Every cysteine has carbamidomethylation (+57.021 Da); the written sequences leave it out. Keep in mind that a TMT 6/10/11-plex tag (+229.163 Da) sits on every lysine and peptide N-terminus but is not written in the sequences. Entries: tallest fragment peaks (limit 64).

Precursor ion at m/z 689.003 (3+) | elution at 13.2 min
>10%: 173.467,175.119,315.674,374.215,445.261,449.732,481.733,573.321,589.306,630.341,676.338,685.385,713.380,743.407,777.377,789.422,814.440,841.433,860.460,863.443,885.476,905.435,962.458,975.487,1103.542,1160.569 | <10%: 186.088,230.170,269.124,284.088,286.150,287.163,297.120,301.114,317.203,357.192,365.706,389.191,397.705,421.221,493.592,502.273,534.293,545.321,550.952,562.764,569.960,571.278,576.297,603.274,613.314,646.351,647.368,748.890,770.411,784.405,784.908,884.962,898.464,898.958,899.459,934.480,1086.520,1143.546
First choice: SQQGM(ox)QGQDALSSQAQR (99%)
Modifications: oxidation on M5 | Calculated mass: 2063.9857 Da | Matched intensity: 66% | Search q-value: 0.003 | Neutral mass: 2063.987 Da
Interpreted peaks:
m/z 175.119: y1
m/z 374.215: y3
m/z 502.273: y4
m/z 589.306: y5
m/z 676.338: y6
m/z 789.422: y7
m/z 860.460: y8
m/z 975.487: y9
m/z 1103.542: y10
m/z 1160.569: y11
m/z 317.203: b1
m/z 445.261: b2
m/z 573.321: b3
m/z 630.341: b4
m/z 777.377: b5
m/z 905.435: b6
m/z 962.458: b7
m/z 286.150: y2-NH3
m/z 357.192: y3-NH3
m/z 1086.520: y10-NH3
m/z 1143.546: y11-NH3
m/z 613.314: b4-NH3
m/z 713.380: b5-CH4SO
m/z 841.433: b6-CH4SO
m/z 898.464: b7-CH4SO
m/z 545.321: a3
m/z 186.088: internal QG
m/z 301.114: internal GQD
m/z 230.170: intact tag

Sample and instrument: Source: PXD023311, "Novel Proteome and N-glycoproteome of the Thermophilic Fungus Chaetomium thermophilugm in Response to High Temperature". The material is from Thermochaetoides thermophila. Experimental condition: strain: CGMCC 3.17990; material: mycelium; medium: CCM medium; time: 3 days growth; temperature: 30, 50 and 55 °C mixed in one TMT set; fraction: 1. The protease used was trypsin. Measured on Q Exactive Plus (HCD).